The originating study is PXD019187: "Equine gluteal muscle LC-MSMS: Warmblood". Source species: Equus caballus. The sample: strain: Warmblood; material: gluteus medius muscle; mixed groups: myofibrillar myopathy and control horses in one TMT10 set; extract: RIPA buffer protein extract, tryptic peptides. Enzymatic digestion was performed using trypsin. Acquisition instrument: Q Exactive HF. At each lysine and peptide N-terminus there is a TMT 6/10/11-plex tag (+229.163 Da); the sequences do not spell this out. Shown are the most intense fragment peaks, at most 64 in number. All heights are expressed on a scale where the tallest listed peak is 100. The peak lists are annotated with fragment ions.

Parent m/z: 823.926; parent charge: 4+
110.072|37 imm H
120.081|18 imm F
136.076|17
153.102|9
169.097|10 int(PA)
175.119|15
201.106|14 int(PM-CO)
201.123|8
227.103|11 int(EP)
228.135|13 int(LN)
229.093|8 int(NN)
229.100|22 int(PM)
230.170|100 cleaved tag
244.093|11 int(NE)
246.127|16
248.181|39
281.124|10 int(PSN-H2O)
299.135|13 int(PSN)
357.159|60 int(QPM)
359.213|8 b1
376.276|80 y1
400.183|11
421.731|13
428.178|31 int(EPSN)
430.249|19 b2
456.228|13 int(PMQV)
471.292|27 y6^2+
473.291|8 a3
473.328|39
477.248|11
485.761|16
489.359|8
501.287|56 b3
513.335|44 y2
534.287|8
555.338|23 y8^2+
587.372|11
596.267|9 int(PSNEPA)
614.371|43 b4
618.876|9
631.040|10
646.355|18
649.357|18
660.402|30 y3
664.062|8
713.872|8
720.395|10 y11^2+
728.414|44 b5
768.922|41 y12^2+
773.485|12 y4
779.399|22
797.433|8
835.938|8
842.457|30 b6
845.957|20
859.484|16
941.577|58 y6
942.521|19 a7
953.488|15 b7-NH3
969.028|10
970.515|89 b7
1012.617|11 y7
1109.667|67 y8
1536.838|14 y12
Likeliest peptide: EAALNNQPMQVMAEPSNEPAPALFHK
Confidence: 99%
PTMs: only the fixed ones; Elemental formula: C139[13C]8H232N36[15N]2O43S2; Share of listed intensity explained: 75%; Bond coverage: 16 of 25; Source protein: [histone H3]-lysine(4) N-trimethyltransferase (SMYD1, A0A3Q2I5T8); Taxon: Equus caballus; Stretches of unproven order: P8-E14, S16-E18, P21-A22